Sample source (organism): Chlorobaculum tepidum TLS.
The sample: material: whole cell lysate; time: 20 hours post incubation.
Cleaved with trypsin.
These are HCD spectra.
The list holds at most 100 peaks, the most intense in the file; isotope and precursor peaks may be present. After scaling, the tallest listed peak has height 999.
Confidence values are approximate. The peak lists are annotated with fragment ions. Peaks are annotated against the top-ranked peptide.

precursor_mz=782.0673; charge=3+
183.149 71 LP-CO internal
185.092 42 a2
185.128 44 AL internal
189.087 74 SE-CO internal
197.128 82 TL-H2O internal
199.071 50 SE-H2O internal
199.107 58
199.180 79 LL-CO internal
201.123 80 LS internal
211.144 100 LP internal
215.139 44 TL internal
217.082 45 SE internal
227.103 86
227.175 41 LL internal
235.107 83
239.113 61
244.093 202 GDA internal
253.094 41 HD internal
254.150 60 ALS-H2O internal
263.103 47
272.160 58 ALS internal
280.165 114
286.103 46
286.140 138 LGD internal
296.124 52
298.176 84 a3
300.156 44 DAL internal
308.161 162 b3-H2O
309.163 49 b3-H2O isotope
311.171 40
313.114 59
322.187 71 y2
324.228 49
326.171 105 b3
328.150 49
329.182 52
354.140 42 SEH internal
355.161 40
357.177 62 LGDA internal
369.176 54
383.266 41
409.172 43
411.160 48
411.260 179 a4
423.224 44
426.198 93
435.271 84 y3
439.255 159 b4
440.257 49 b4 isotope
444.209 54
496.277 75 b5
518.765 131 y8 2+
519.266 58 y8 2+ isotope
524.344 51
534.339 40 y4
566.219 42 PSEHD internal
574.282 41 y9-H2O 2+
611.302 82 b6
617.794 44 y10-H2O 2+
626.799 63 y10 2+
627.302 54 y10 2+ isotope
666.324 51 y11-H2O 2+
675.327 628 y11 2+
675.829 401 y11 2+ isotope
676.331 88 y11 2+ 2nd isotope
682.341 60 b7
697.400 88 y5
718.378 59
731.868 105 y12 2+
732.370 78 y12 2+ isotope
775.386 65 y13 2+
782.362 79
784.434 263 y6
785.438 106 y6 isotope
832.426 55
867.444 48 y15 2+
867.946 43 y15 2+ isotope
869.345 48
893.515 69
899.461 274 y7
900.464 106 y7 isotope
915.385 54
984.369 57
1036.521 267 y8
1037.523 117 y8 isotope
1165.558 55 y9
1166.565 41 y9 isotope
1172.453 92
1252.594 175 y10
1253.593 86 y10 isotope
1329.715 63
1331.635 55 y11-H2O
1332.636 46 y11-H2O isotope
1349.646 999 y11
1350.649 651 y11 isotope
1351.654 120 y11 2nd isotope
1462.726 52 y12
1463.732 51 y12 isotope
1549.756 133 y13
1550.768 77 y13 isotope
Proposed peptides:
  [Gln->pyro-Glu]-QTLLGDALSLPSEHDSYVIFR (confidence 99%)
Mods: cyclisation to pyroglutamate on the N-terminus | Monoisotopic mass: 2343.1747 Da | Precursor mass error: +2.3 ppm | Share of listed intensity explained: 82% | Bonds covered: 17 of 20 | From protein: Alpha-amylase family protein (CT0304, Q8KFM2) | Protein positions: 793-813 | Measured neutral mass: 2343.180 Da